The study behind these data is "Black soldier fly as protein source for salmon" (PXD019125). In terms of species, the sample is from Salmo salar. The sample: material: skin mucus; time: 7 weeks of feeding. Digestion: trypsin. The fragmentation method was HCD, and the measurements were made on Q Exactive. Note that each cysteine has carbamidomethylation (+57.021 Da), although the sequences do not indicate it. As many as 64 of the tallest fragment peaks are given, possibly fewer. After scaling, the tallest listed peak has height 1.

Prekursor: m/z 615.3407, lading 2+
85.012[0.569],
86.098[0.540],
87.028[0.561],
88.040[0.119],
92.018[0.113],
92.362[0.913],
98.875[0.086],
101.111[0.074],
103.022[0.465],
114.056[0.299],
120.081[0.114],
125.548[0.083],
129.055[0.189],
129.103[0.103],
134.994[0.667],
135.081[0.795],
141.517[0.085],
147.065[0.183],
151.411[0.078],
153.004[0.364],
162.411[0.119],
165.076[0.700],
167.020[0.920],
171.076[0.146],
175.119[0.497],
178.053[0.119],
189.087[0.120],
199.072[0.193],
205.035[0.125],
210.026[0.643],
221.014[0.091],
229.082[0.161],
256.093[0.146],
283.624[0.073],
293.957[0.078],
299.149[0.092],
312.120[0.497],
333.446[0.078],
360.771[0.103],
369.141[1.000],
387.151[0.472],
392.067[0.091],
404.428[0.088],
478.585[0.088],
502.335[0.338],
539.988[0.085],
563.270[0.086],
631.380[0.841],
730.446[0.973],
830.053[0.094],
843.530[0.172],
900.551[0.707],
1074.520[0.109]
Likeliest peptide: (ac)-ADTGLVETLLR [confident, 99%]
Modifications: acetylation on the N-terminus; Cleavages seen: 8 of 10; Neutral mass: 1228.667 Da
Fragment ions:
86.10,immonium L/I
88.04,immonium D
114.06,b1
175.12,y1
229.08,b2
312.12,b3-H2O
369.14,b4-H2O
387.15,b4
502.34,y4
631.38,y5
730.45,y6
843.53,y7
900.55,y8